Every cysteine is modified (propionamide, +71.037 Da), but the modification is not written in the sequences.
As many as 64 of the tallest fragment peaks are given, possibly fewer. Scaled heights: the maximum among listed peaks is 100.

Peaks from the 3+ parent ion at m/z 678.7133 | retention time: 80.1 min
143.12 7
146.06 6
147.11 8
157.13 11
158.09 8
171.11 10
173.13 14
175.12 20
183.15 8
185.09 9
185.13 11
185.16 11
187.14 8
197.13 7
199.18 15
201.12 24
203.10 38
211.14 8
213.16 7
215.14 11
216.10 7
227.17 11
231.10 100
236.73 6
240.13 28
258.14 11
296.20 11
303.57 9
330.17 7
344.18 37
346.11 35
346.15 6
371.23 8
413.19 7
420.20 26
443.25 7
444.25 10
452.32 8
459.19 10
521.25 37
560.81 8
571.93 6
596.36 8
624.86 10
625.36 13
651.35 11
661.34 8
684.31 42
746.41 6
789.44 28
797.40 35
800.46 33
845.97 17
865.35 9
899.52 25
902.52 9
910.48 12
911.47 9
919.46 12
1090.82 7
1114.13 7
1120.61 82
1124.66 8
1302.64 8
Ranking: {"TEILSLEKPLLLYTGMGR": "very strong, 99%"}
Modifications: none
Molecular formula: C92H156N22O27S
Mass error: -2.5 ppm
Bonds covered: 11 of 17
Source protein: NIF3-like protein 1 (NIF3L1, Q05B89)
Position in protein: 235-252
Species: Bos taurus
Neutral mass: 2033.118 Da
Stretches of unproven order: T1-E2, S5-E7, P9-L10, G15-G17
Fragment annotation: 175.12 = y1 +R, 420.20 = y4 +GMG, 521.25 = y5 +T, 684.31 = y6 +Y, 797.40 = y7 +L, 910.48 = y8 +L, 1120.61 = y10 +PL, 560.81 = y10++, 624.86 = y11++ +K, 789.44 = y14++ +SLE, 845.97 = y15++ +L, 902.52 = y16++ +I, 231.10 = b2 +TE, 344.18 = b3 +I, 1124.66 = b10, 158.09 = y1-NH3, 203.10 = a2, 173.13 = internal LS-CO, 183.15 = internal PL-CO, 199.18 = internal IL-CO, 201.12 = internal LS, 211.14 = internal PL, 227.17 = internal IL, 240.13 = internal EK-H2O, 258.14 = internal EK, 330.17 = internal SLE, 371.23 = internal LEK, 443.25 = internal EILS, 452.32 = internal KPLL, 625.36 = y11++ 13C

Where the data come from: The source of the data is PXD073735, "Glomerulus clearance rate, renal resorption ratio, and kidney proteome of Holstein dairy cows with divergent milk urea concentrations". Taxon: Bos taurus. The sample: strain: German Holstein; material: kidney cortex and medulla; medium: total mixed ration, 15% crude protein. The protein sample was treated with trypsin for digestion. Recorded on Q Exactive HF.